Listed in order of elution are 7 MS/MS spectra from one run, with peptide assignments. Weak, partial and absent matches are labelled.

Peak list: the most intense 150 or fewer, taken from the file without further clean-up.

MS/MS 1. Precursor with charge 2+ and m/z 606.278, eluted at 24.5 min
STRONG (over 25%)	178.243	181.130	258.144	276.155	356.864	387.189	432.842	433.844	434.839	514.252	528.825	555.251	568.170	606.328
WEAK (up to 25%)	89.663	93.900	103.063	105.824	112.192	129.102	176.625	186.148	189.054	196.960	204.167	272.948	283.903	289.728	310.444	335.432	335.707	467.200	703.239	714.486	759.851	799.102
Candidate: KHHEQEM[Oxidation]EK, probability 30% or other, probability 70%
Explained peaks: y1-H2O at 129.102, y2-H2O at 258.144, y2 at 276.155, b4-H2O at 514.252

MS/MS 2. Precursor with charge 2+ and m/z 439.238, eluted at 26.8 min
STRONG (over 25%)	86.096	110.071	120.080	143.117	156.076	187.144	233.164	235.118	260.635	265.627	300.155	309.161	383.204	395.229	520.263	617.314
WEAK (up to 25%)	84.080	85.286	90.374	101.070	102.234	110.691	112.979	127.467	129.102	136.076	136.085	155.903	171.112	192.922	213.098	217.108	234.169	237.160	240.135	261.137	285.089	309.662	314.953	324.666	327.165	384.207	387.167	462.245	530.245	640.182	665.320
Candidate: unidentified

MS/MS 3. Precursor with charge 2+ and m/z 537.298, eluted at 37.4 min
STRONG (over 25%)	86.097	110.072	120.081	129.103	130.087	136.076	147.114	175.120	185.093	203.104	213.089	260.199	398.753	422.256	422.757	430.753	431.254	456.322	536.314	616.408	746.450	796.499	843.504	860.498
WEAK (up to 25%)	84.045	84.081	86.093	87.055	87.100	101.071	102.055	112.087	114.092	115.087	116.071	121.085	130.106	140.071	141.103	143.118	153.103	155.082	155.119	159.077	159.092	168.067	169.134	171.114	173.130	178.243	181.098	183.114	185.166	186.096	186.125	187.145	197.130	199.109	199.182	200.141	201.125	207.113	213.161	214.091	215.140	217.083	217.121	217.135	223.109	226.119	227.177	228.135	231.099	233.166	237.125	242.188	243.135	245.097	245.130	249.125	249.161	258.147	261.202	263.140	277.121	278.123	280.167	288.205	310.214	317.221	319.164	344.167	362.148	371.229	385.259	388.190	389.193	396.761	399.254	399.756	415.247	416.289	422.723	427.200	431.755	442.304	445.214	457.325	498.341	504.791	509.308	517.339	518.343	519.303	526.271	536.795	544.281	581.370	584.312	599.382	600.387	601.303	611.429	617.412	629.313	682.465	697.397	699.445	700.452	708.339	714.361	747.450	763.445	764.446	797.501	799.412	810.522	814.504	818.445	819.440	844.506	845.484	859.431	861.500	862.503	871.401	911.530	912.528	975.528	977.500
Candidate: unknown

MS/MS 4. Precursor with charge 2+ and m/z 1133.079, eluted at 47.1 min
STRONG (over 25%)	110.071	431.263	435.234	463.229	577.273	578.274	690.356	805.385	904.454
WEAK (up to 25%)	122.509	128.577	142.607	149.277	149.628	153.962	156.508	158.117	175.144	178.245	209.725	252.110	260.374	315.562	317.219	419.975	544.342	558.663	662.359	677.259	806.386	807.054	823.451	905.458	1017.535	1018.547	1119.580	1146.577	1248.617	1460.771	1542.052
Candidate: not identified

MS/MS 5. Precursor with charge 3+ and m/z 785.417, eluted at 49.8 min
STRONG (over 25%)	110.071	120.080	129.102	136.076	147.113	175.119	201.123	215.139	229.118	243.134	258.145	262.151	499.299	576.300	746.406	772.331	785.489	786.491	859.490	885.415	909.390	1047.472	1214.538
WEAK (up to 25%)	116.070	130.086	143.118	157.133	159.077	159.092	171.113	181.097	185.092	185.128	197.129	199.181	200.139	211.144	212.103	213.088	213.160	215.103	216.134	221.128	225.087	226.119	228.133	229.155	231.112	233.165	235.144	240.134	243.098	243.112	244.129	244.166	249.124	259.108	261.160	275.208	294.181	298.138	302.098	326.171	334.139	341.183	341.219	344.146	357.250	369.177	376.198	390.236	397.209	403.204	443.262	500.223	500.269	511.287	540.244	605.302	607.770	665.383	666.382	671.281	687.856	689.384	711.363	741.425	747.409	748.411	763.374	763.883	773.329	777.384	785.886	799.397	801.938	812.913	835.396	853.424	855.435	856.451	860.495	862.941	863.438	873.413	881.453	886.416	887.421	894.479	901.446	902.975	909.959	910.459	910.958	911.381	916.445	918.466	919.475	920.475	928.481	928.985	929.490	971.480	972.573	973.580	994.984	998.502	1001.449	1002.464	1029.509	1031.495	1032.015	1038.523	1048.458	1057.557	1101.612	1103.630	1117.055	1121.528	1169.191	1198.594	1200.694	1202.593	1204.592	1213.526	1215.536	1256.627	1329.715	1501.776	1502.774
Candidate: SKLNPKLEIEGFLLTMYDSR, probability 90%
Order not shown by the fragments: S1-K2, L3-N4, P5-E10, G11-F12, Y17-D18
Explained peaks: imm(F) at 120.080, imm(Y) at 136.076, y1 at 175.119, b2 at 216.134, y2 at 262.151, b4 at 443.262, y4 at 540.244, y5 at 671.281, y6 at 772.331, y6 iso1 at 773.329, y7 at 885.415, y7 iso1 at 886.416, y7 iso2 at 887.421, y8 at 998.502, y10 at 1202.593

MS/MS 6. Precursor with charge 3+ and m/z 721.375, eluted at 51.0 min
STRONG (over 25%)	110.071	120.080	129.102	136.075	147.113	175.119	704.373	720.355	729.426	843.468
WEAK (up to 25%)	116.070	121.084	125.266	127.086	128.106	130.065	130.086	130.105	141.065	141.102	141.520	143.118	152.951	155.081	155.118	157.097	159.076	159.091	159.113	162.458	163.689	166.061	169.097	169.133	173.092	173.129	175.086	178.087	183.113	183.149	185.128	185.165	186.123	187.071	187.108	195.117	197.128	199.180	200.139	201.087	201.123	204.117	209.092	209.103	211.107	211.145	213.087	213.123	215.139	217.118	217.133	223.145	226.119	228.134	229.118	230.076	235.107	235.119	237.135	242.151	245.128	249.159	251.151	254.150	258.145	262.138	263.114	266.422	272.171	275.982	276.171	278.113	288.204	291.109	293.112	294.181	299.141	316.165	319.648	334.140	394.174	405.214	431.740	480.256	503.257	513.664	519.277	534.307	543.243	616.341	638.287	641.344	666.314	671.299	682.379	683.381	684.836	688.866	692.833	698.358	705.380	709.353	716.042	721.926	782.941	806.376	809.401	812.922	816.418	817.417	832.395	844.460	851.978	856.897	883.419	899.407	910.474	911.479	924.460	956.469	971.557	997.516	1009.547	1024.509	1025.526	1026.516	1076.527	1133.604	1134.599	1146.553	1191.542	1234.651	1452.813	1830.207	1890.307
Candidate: EAMEHILGYFKNLIAQER, probability 98%
Order not shown by the fragments: E1-A2, M3-H5, I6-G8, Y9-F10, A15-E17
Explained peaks: imm(H) at 110.071, imm(F) at 120.080, imm(F) iso1 at 121.084, imm(Y) at 136.075, a2 at 173.092, y1 at 175.119, b2 at 201.087, y4 at 503.257, y5 at 616.341, y10^2 at 641.344, y6 at 729.426, y13^2 at 782.941, b7-H2O at 806.376, y7 at 843.468, y8 at 971.557, b10 at 1191.542

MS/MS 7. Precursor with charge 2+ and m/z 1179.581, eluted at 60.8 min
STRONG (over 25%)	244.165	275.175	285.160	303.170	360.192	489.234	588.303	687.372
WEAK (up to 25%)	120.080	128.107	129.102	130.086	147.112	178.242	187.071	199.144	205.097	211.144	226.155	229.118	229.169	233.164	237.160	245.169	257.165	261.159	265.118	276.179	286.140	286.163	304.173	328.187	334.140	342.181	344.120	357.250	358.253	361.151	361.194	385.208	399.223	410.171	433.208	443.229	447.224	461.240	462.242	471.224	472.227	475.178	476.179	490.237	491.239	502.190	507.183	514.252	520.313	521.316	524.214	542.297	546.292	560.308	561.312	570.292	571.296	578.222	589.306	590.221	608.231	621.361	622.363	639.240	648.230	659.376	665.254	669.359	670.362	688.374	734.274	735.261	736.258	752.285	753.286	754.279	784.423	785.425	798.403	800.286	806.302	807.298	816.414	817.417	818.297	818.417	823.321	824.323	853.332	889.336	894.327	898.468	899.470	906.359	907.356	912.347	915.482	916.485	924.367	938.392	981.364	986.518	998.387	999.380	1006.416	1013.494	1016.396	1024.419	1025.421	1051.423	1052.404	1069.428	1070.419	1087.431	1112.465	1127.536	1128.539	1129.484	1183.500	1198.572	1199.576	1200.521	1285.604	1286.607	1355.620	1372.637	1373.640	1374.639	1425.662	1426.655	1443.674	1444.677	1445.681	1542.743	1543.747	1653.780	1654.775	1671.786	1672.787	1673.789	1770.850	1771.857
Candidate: none found

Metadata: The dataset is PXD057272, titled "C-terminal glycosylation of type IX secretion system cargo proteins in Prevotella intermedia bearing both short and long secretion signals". Sample origin: Prevotella intermedia ATCC 25611 = DSM 20706. Digested with trypsin. Analysis was carried out on Orbitrap Fusion Lumos.